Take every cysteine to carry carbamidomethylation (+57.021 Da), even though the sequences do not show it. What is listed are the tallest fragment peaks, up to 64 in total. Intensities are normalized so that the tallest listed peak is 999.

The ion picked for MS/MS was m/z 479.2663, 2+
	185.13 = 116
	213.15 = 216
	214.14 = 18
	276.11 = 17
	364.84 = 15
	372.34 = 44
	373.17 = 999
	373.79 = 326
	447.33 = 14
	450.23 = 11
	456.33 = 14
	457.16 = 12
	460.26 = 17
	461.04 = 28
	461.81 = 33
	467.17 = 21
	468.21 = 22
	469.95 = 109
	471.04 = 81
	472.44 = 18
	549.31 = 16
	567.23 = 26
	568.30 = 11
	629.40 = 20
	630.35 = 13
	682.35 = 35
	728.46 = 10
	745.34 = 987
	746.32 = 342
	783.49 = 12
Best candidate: IVPVGTDEK
Match probability: 98%
Modifications: none; Chemical formula: C42H72N10O15; Theoretical neutral mass: 956.5179 Da; Precursor mass error: +0.2 ppm; Explained intensity: 79%; Backbone bonds with an ion: 3 of 8
Ion assignments:
	185.13 = 116 [a(2)+]
	213.15 = 216 [b(2)+]
	214.14 = 18 [unknown]
	276.11 = 17 [y(2)+]
	364.84 = 15 [unknown]
	372.34 = 44 [unknown]
	373.17 = 999 [y(7)++ or y(3)-H2O+]
	373.79 = 326 [unknown]
	447.33 = 14 [unknown]
	450.23 = 11 [unknown]
	456.33 = 14 [unknown]
	457.16 = 12 [unknown]
	460.26 = 17 [unknown]
	461.04 = 28 [unknown]
	461.81 = 33 [unknown]
	467.17 = 21 [unknown]
	468.21 = 22 [unknown]
	469.95 = 109 [precursor-H2O++]
	471.04 = 81 [unknown]
	472.44 = 18 [unknown]
	549.31 = 16 [unknown]
	567.23 = 26 [b(6)+]
	568.30 = 11 [b(6)+ isotope]
	629.40 = 20 [unknown]
	630.35 = 13 [unknown]
	682.35 = 35 [b(7)+]
	728.46 = 10 [unknown]
	745.34 = 987 [y(7)+]
	746.32 = 342 [y(7)+ isotope]
	783.49 = 12 [unknown]

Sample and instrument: Biological source: Ceratopteris richardii. Conditions of this sample: run type: fraction series; material: frond extract; extract: native extract, size exclusion chromatography. The digestion used trypsin. Which instrument? Orbitrap Fusion. Fragment tolerance: 0.5 m/z.